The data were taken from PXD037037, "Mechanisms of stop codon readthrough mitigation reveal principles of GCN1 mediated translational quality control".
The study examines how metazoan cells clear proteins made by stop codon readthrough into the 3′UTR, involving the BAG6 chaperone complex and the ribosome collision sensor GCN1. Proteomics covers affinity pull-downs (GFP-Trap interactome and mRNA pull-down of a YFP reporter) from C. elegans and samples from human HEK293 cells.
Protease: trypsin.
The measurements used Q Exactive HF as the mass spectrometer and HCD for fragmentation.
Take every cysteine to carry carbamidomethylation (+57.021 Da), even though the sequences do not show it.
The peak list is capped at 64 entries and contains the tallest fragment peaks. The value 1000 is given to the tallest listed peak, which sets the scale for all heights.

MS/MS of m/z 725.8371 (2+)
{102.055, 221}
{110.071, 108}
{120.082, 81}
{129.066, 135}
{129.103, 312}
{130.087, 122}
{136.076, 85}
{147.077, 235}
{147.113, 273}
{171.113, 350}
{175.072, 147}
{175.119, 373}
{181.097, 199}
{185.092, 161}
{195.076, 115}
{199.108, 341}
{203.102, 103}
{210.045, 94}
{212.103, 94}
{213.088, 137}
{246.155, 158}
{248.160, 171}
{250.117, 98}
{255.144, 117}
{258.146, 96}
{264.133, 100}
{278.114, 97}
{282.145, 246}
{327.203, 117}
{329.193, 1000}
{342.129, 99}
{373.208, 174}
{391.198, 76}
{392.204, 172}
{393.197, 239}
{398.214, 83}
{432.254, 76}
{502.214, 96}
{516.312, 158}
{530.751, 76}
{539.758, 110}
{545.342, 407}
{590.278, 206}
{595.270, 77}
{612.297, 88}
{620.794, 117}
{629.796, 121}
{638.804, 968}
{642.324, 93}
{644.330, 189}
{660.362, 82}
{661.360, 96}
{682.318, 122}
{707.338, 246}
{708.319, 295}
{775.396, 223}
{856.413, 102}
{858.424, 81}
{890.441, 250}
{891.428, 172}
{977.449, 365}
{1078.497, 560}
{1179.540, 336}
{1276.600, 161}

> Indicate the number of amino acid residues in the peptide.
Peptide length = 13 residues.

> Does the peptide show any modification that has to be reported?
No, none to report.

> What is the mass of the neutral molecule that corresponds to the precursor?
1449.660 Da, found by subtracting 1.00728 from the m/z and multiplying the difference by 2.

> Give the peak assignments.
102.055 → imm. E
129.103 → y1-18
130.087 → y1-17
147.077 → a2
147.113 → y1
175.072 → b2
258.146 → y2-18
432.254 → y3
502.214 → int PTTSD
530.751 → y9-18^2+
539.758 → y9^2+
545.342 → y4
590.278 → y10^2+
629.796 → y11-18^2+
638.804 → y11^2+
660.362 → y5
682.318 → y12^2+
775.396 → y6
977.449 → y8
1078.497 → y9
1179.540 → y10
1276.600 → y11

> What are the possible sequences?
SSPTTSDDDIREK (99%)

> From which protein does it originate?
Protein lin-28 (lin-28, P92186, Caenorhabditis elegans), residues 208 to 220.